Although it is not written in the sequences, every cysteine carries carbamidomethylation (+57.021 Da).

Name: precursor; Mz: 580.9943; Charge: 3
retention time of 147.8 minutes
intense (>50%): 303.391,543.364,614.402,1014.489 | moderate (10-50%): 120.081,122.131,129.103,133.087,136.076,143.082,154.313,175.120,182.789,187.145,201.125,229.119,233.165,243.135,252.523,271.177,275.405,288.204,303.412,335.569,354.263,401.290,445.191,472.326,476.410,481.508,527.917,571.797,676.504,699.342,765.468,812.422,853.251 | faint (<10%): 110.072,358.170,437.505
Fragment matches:
  175.120 y1
  288.204 y2
  401.290 y3
  472.326 y4
  543.364 y5
  614.402 y6
  699.342 b6
  812.422 b7
  1014.489 b9
  271.177 y2-NH3
  143.082 internal AA
  201.125 internal LS
  229.119 internal LD
  243.135 internal LE
Leading candidate: MPLELDLSDLAAAILR
Confidence in the match: 0.99
Molecular formula: C77H133N19O24S; Calculated mass: 1739.9492 Da; Precursor neutral mass: 1739.961 Da; Order not shown by the fragments: M1-D6, S8-D9

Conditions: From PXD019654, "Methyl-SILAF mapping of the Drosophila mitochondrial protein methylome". The sample under study is from Drosophila melanogaster. Protease used: trypsin. Precursors were fragmented using HCD.